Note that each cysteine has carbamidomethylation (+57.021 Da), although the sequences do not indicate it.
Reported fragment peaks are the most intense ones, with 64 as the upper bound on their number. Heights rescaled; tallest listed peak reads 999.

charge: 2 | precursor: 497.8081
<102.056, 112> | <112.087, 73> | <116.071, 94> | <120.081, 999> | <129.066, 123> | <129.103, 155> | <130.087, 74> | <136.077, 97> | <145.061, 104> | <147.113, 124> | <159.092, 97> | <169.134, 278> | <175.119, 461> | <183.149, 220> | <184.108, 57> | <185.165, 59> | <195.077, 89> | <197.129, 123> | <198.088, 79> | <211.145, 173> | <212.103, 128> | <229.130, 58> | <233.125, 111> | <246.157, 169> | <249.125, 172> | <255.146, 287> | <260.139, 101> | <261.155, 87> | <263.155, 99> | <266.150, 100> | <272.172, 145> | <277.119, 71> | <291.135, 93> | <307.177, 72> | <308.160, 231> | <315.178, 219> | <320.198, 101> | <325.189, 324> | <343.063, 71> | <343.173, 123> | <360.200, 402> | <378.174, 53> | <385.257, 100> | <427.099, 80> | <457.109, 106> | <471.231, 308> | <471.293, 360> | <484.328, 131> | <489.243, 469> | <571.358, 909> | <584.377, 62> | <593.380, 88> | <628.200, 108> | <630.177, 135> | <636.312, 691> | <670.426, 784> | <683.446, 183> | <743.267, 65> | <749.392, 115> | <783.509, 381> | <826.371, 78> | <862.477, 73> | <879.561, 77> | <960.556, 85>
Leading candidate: NPLVSVLPR
Chance of being right: 0.99
Next best: none in contention
PTMs: none | Calculated mass: 993.5971 Da | Explained intensity: 34% | Protein match: ECF transporter S component (FUT82_15280, A0A0B7H038) | Position in protein: 85-93 | Stretches of unproven order: N1-P2
Explained peaks:
571.358 → y5
670.426 → y6
175.119 → y1
783.509 → y7
325.189 → b3
255.146 → y2-NH3
308.160 → b3-NH3
272.172 → y2
484.328 → y4
212.103 → b2
385.257 → y3
195.077 → b2-NH3
112.087 → Imm-R-NH3
307.177 → b3-H2O
184.108 → a2

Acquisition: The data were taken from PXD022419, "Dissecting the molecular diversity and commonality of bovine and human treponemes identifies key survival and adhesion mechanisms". The sample: material: cell pellet. Proteins were cut into peptides with trypsin. Note that the instrument was Q Exactive.